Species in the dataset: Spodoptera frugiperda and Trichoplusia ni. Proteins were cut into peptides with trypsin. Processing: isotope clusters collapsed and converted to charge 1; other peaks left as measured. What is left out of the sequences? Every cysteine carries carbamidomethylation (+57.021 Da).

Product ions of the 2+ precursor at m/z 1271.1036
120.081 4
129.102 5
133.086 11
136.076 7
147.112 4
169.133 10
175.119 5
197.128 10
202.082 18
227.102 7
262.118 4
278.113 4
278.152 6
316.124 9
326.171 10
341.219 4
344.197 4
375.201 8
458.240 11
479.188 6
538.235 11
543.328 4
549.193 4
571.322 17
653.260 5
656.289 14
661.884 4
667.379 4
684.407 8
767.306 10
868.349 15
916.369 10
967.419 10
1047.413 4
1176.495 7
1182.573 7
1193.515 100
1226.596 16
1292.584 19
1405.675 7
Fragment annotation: y1 +K (147.112), y2 +M (278.152), y4 +ME (538.235), y5 +D (653.260), y6 +N (767.306), y7 +T (868.349), y8 +V (967.419), y10 +PE (1193.515), y11 +V (1292.584), y12 +L (1405.675), b2 +SN (202.082), b3 +N (316.124), b4 +Y (479.188), y1-H2O (129.102), y10-NH3 (1176.495), b5-NH3 (549.193), PV-CO internal (169.133), PV internal (197.128), PE internal (227.102), FN internal (262.118), NY internal (278.113), VPE internal (326.171), NLL internal (341.219), PVF internal (344.197), FNL internal (375.201), PVFN internal (458.240), PVFNL internal (571.322), PEVTND internal (656.289), PVFNLL internal (684.407), imm(F) (120.081), imm(Y) (136.076)
Best hit: SNNYSPVFNLLVPEVTNDMEMK, 99%
PTMs: none
Calculated mass: 2540.1927 Da
Precursor mass error: -0.0 ppm
Bond coverage: 13 of 21
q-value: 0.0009
Residues whose order the peaks leave open: S1-N2, S5-L10, P13-E14, M19-E20